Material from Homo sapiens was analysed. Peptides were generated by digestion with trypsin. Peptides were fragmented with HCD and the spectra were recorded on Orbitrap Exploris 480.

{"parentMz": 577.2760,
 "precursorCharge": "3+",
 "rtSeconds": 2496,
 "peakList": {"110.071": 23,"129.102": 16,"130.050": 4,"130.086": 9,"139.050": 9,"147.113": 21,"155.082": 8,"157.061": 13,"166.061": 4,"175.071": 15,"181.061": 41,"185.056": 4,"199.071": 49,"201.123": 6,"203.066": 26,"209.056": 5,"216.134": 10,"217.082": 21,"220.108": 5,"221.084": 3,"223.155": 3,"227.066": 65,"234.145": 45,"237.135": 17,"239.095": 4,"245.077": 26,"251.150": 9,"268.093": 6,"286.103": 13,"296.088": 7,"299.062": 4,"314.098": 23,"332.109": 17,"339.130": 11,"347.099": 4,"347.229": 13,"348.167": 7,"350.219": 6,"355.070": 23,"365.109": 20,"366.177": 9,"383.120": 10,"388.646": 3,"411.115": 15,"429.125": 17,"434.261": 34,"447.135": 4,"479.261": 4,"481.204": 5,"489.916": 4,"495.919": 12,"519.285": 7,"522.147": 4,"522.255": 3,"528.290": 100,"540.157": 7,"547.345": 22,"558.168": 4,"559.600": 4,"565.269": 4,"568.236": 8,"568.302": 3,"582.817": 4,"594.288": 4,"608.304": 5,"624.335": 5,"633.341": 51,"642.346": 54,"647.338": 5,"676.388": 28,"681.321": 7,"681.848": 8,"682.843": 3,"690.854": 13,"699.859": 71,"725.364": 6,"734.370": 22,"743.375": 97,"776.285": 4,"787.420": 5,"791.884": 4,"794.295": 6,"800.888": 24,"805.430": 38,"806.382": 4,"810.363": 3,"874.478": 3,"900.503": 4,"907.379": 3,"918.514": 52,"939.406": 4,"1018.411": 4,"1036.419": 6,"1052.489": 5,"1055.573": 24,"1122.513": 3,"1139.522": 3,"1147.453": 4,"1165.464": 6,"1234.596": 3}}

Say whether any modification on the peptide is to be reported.
Negative.

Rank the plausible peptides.
- EDSDEVHLEELSLSK | firm, 99%

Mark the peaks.
528.290: y9(2+)
743.375: y13(2+)
699.859: y12(2+)
227.066: b2-18
642.346: y11(2+)
918.514: y8
633.341: y11-18(2+)
234.145: y2
805.430: y7
434.261: y4
676.388: y6
203.066: internal-DS
245.077: b2
1055.573: y9
800.888: y14(2+)
110.071: imm(H)
314.098: b3-18
734.370: y13-18(2+)
547.345: y5
217.082: a2
147.113: y1
332.109: b3
429.125: b4-18
237.135: internal-VH
129.102: y1-18
175.071: internal-DS-28
690.854: y12-18(2+)
347.229: y3
495.919: y13(3+)
216.134: y2-18
130.086: y1-17
366.177: internal-EVH
251.150: internal-HL
519.285: y9-18(2+)
348.167: internal-EVH-18
201.123: internal-LS
1165.464: b10-18
794.295: b7-18
1036.419: b9-18
350.219: internal-VHL
481.204: internal-DEVH
787.420: y7-18
479.261: internal-EVHL
558.168: b5-18
791.884: y14-18(2+)
185.056: internal-DS-18
447.135: b4
900.503: y8-18
907.379: b8-18
223.155: internal-HL-28